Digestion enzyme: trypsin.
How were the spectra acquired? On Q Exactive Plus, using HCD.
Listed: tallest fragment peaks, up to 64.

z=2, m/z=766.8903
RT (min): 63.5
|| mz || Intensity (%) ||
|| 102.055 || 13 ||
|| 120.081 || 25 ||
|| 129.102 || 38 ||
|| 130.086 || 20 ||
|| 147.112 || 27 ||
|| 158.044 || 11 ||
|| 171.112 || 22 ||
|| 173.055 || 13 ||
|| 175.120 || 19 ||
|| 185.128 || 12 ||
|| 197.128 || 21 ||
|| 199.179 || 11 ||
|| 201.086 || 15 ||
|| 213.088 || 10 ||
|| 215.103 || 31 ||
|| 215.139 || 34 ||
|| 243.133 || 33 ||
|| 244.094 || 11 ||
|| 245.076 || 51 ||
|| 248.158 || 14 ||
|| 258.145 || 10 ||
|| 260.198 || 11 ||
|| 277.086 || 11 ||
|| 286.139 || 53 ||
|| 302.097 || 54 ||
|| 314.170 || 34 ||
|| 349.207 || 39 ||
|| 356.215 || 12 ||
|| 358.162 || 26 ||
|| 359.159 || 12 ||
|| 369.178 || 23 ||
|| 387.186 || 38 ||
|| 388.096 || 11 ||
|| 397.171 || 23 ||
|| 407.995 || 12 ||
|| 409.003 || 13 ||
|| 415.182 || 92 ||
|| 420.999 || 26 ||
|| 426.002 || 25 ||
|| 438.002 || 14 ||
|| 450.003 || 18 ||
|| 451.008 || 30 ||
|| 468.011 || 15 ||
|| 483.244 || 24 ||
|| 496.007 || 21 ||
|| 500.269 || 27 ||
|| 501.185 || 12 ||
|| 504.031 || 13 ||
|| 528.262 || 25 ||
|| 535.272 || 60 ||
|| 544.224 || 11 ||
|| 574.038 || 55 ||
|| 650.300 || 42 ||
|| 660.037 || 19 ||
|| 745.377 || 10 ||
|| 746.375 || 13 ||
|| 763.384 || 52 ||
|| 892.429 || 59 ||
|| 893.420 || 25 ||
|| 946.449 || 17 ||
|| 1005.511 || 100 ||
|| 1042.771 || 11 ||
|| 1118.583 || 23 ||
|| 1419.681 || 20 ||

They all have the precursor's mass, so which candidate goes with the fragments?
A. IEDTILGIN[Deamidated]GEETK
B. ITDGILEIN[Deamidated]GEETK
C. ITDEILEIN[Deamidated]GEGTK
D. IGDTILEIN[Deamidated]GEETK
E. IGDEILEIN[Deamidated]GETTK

Candidate E, IGDEILEIN[Deamidated]GETTK. Matched b and y ion counts: 5 for A, 6 for B, 4 for C, 7 for D and 14 for E.

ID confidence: very strong
Matched peaks:
y9	1005.511
b4	415.182
y5	535.272
y8	892.429
GDE internal	302.097
b3	286.139
y7	763.384
DE internal	245.076
y6	650.300
y3	349.207
y1-H2O	129.102
a4	387.186
EI-CO internal	215.139
EI internal	243.133
a5	500.269
y1	147.112
DEI internal	358.162
b5	528.262
y10	1118.583
b4-H2O	397.171
b2	171.112
y13	1419.681
y1-NH3	130.086
y2	248.158
immonium E	102.055
GD internal	173.055
EIL internal	356.215
a3	258.145
y7-H2O	745.377